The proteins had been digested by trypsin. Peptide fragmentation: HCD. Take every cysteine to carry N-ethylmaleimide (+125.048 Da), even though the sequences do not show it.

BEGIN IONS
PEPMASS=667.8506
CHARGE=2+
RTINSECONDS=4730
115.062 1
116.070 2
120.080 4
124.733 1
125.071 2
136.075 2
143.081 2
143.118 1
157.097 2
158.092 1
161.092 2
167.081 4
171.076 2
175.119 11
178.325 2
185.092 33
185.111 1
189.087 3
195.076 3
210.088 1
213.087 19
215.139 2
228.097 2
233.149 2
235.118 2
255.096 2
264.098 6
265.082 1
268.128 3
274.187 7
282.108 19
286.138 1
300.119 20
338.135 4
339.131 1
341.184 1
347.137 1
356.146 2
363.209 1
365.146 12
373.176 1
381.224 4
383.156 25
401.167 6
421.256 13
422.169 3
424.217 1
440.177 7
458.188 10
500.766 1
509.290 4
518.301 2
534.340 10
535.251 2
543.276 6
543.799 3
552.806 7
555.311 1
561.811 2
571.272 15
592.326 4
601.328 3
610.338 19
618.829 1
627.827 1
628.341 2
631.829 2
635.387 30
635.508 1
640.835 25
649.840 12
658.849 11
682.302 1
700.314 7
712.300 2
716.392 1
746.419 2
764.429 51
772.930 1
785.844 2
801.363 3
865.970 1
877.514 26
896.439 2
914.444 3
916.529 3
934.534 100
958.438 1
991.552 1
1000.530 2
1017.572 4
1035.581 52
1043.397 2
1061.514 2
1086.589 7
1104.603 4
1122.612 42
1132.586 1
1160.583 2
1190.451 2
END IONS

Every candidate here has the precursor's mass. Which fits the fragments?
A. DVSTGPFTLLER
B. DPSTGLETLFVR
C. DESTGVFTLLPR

B, namely DPSTGLETLFVR. Matched b and y ions stand at 3 for A, 22 for B and 3 for C.

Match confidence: very strong, 99%
Fragment assignments: 120.080 -> Imm-F, 158.092 -> y1-NH3, 161.092 -> int(ST-CO), 171.076 -> int(ST-H2O), 175.119 -> y1, 185.092 -> a2, 189.087 -> int(ST), 195.076 -> b2-H2O, 213.087 -> b2, 215.139 -> int(TL), 268.128 -> int(PST-H2O), 274.187 -> y2, 282.108 -> b3-H2O, 286.138 -> int(PST), 300.119 -> b3, 383.156 -> b4-H2O, 401.167 -> b4, 421.256 -> y3, 440.177 -> b5-H2O, 458.188 -> b5, 509.290 -> y9-H2O++, 534.340 -> y4, 543.276 -> a6, 552.806 -> y10-H2O++, 561.811 -> y10++, 571.272 -> b6, 601.328 -> y11-H2O++, 610.338 -> y11++, 635.387 -> y5, 658.849 -> parent-H2O++, 682.302 -> b7-H2O, 700.314 -> b7, 746.419 -> y6-H2O, 764.429 -> y6, 801.363 -> b8, 877.514 -> y7, 896.439 -> b9-H2O, 914.444 -> b9, 916.529 -> y8-H2O, 934.534 -> y8, 1017.572 -> y9-H2O, 1035.581 -> y9, 1061.514 -> b10, 1104.603 -> y10-H2O, 1122.612 -> y10, 1132.586 -> a11, 1160.583 -> b11